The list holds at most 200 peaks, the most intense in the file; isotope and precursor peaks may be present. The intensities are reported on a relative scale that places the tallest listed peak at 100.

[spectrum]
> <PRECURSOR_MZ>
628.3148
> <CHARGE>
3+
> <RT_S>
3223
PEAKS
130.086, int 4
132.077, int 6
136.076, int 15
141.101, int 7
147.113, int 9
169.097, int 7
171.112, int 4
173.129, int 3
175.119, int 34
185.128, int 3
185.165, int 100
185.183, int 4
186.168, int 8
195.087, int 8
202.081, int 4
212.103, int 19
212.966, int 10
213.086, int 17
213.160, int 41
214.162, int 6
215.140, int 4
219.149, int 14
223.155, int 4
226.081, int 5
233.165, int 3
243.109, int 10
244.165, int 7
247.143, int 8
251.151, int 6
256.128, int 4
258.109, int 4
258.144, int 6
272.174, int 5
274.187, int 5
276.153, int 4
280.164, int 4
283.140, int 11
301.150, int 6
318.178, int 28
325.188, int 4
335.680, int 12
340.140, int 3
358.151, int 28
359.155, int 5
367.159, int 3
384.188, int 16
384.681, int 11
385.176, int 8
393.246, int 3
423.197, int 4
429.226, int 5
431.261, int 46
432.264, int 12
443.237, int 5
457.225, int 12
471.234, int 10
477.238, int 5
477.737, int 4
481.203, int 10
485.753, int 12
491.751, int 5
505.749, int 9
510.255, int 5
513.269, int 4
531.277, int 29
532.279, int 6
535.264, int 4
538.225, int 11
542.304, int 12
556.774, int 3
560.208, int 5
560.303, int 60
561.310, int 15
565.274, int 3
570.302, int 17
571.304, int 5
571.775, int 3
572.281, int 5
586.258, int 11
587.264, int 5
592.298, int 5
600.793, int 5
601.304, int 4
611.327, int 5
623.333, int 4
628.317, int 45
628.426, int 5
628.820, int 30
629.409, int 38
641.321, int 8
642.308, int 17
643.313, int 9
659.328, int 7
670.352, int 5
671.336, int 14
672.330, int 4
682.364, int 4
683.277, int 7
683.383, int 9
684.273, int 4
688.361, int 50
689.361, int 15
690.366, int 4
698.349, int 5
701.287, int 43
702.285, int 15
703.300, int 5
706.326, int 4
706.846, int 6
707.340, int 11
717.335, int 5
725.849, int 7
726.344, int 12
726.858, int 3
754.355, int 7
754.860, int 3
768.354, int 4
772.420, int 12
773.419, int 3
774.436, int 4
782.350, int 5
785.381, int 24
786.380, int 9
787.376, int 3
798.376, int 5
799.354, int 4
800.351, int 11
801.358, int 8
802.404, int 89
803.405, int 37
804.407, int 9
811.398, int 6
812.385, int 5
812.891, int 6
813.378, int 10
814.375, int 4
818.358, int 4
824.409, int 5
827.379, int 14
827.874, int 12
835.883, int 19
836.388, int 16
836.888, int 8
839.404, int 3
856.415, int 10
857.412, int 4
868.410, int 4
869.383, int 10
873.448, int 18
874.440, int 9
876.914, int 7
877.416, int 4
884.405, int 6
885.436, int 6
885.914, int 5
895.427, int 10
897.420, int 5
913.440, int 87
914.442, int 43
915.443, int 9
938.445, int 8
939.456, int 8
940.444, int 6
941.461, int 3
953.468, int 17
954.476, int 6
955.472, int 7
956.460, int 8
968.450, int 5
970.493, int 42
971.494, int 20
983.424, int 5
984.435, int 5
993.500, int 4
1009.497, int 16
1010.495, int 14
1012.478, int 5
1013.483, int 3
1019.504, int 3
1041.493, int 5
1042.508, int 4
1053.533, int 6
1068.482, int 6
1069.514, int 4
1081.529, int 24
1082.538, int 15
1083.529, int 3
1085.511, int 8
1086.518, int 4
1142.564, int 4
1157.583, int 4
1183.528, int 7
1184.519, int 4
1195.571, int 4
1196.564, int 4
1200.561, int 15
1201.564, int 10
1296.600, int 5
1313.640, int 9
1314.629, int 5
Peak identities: 175.119 -> y1, 318.178 -> y2, 431.261 -> y3, 560.303 -> y4, 688.361 -> y5, 802.404 -> y6, 873.448 -> y7, 970.493 -> y8, 485.753 -> y8^2, 1085.511 -> y9, 1200.561 -> y10, 1313.640 -> y11, 725.849 -> y12^2, 754.355 -> y13^2, 835.883 -> y14^2, 885.436 -> y15^2, 213.160 -> b2, 570.302 -> b5, 683.383 -> b6, 913.440 -> b8, 457.225 -> b8^2, 505.749 -> b9^2, 1081.529 -> b10, 1195.571 -> b11, 301.150 -> y2-17, 670.352 -> y5-18, 671.336 -> y5-17, 335.680 -> y5-18^2, 785.381 -> y6-17, 856.415 -> y7-17, 953.468 -> y8-17, 477.238 -> y8-17^2, 1068.482 -> y9-17, 1183.528 -> y10-17, 1296.600 -> y11-17, 717.335 -> y12-17^2, 827.379 -> y14-17^2, 876.914 -> y15-17^2, 895.427 -> b8-18, 185.165 -> a2, 542.304 -> a5, 1053.533 -> a10, 628.317 -> parent^3, 141.101 -> internal PA-28, 169.097 -> internal PA, 195.087 -> internal GH, 213.086 -> internal DP, 223.155 -> internal HL-28, 243.109 -> internal NQ, 251.151 -> internal HL, 258.109 -> internal QE, 283.140 -> internal PAN, 358.151 -> internal YGH, 423.197 -> internal GHLD, 471.234 -> internal YGHL, 481.203 -> internal HLDD, 136.076 -> Y immonium, 186.168 -> a2+i, 214.162 -> b2+i, 359.155 -> internal YGH+i, 432.264 -> y3+i, 477.737 -> y8-17^2+i, 561.310 -> y4+i, 571.304 -> b5+i, 689.361 -> y5+i, 690.366 -> y5+2i, 754.860 -> y13^2+i, 786.380 -> y6-17+i, 787.376 -> y6-17+2i, 803.405 -> y6+i, 804.407 -> y6+2i, 827.874 -> y14-17^2+i, 836.388 -> y14^2+i, 836.888 -> y14^2+2i, 857.412 -> y7-17+i, 877.416 -> y15-17^2+i, 914.442 -> b8+i, 915.443 -> b8+2i, 954.476 -> y8-17+i, 955.472 -> y8-17+2i, 971.494 -> y8+i, 1082.538 -> b10+i, 1086.518 -> y9+i, 1196.564 -> b11+i, 1201.564 -> y10+i
Top candidate: IVYGHLDDPANQEIE[Methyl]R
ID confidence: probable
Modifications: methylation on E15 | Precursor mass error: +0.3 ppm | Explained intensity: 63% | Bonds covered: 15 of 15 | Protein: Aconitate hydratase, mitochondrial (ACO2, P20004)

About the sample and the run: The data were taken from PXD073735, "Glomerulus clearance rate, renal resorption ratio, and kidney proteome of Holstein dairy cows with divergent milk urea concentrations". Material from Bos taurus was analysed. Recorded for this sample: strain: German Holstein; material: kidney cortex and medulla; medium: total mixed ration, 15% crude protein. Enzymatic digestion was performed using trypsin. Acquisition was done on Q Exactive HF.